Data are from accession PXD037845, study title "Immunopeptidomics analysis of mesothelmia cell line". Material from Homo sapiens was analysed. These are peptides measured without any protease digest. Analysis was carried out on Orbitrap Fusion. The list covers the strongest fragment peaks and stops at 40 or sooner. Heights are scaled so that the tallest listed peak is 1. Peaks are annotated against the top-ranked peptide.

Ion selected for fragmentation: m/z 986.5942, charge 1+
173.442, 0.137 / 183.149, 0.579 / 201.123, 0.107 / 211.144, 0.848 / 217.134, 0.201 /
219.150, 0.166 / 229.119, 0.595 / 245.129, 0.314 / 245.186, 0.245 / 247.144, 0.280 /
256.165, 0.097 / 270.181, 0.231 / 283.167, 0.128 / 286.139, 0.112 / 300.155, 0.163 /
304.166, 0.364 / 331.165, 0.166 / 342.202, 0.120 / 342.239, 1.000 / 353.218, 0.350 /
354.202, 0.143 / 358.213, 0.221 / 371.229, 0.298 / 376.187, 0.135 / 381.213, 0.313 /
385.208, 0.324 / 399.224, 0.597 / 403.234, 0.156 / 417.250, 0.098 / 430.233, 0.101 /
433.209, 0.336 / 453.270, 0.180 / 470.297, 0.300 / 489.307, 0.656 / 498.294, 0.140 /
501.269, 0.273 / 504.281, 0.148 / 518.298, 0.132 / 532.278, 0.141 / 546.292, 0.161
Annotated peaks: 201.12 is a2 | 229.12 is b2 | 245.19 is y2 | 270.18 is int IGV | 300.16 is int EIG | 304.17 is int GVF | 342.20 is b3 | 342.24 is y3 | 358.21 is int FPL | 371.23 is a4 | 381.21 is b4-H2O | 399.22 is b4 | 417.25 is int IGVF | 470.30 is a5 | 489.31 is y4 | 498.29 is b5
Putative peptide: VEIGVFPLI - near certain
Theoretical neutral mass: 985.5848 Da
Error: +2.1 ppm
Bonds covered: 6 of 8
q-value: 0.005
Source protein: E3 ubiquitin-protein ligase MARCHF6 (MARCHF6, O60337)
Protein positions: 381-389